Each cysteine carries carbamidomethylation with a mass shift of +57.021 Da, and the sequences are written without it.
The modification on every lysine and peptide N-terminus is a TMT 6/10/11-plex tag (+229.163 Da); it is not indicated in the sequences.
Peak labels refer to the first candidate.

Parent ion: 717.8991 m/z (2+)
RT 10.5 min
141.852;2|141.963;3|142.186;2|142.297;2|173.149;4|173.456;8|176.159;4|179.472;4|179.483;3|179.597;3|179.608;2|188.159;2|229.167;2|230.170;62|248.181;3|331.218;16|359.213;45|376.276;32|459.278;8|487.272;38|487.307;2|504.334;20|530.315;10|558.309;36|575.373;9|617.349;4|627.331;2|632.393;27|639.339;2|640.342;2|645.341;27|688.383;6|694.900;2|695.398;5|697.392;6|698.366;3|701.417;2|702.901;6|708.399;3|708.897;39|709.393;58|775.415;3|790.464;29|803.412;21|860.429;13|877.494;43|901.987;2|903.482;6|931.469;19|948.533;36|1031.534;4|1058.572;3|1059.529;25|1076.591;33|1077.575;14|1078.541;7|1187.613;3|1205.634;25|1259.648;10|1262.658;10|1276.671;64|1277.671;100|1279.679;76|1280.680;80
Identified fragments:
| m/z | ion |
|---|---|
| 376.276 | y1+ +K |
| 504.334 | y2+ +Q |
| 575.373 | y3+ +A |
| 632.393 | y4+ +G |
| 790.464 | y6+ +AS |
| 877.494 | y7+ +S |
| 948.533 | y8+ +A |
| 1076.591 | y9+ +Q |
| 359.213 | b1+ +E |
| 487.272 | b2+ +Q |
| 558.309 | b3+ +A |
| 645.341 | b4+ +S |
| 803.412 | b6+ +AS |
| 860.429 | b7+ +G |
| 931.469 | b8+ +A |
| 1059.529 | b9+ +Q |
| 487.307 | y2-NH3+ |
| 701.417 | y5-H2O+ |
| 1058.572 | y9-H2O+ |
| 627.331 | b4-H2O+ |
| 698.366 | b5-H2O+ |
| 331.218 | a1+ |
| 459.278 | a2+ |
| 530.315 | a3+ |
| 617.349 | a4+ |
| 775.415 | a6+ |
| 1031.534 | a9+ |
| 708.897 | parent-H2O++ |
| 709.393 | parent-NH3++ |
| 230.170 | cleaved tag |
First choice: EQASASGAQK [0.99]
Mods: only the fixed ones
Calculated monoisotopic mass: 1433.7880 Da
Precursor mass error: -3.0 ppm
Matched intensity: 58%
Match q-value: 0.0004
Protein's organism: Homo sapiens
Residues the ladder does not order: A5-S6

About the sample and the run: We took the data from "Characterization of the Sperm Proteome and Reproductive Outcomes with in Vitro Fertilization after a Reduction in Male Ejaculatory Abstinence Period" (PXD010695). Species: Homo sapiens. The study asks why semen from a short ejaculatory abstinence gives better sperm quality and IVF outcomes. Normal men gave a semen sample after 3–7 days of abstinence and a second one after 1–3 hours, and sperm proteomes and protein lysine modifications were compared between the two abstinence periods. enzyme=trypsin. Recorded with HCD fragmentation (instrument: Orbitrap Fusion).